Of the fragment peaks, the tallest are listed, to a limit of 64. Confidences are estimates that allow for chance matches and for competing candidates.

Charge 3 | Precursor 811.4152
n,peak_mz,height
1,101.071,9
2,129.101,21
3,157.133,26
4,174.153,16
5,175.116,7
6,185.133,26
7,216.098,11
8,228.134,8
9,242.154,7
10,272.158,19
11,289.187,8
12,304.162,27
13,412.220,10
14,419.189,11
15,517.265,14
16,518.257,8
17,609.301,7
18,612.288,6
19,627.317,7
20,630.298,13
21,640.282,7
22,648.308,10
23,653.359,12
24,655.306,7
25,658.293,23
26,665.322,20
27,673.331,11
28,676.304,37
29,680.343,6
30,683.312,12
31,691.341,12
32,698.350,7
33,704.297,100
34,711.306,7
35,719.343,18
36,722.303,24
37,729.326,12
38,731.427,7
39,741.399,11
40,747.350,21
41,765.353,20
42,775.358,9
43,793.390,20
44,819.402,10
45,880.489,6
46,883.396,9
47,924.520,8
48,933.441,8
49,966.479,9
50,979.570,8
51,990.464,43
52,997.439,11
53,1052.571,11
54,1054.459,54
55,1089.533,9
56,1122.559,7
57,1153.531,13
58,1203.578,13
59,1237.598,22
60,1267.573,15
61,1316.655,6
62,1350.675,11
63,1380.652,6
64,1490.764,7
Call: ALSQPSNLLQLNVGNAM(+15.99)FVDER
Estimated confidence: very strong
Mods: oxidation on M17
Elemental formula: C104H170N30O35S
Monoisotopic mass: 2431.2166 Da
Error: +3.0 ppm
Explained intensity: 39%
Cleavages seen: 14 of 21
Observed mass: 2431.224 Da
Order taken from the database: A1-S3, Q4-N7, A16-M17
Interpreted peaks: 175.116 -> y1 | 304.162 -> y2 | 419.189 -> y3 | 518.257 -> y4 | 665.322 -> y5 | 883.396 -> y7 | 997.439 -> y8 | 1054.459 -> y9 | 1153.531 -> y10 | 1267.573 -> y11 | 1380.652 -> y12 | 272.158 -> b3 | 698.350 -> b7 | 924.520 -> b9 | 1052.571 -> b10 | 819.402 -> y7-CH4SO | 933.441 -> y8-CH4SO | 990.464 -> y9-CH4SO | 1089.533 -> y10-CH4SO | 1203.578 -> y11-CH4SO | 1316.655 -> y12-CH4SO | 680.343 -> b7-H2O | 157.133 -> a2 | 412.220 -> internal PSNL | 653.359 -> internal PSNLLQ | 101.071 -> Q immonium

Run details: Enzyme: trypsin.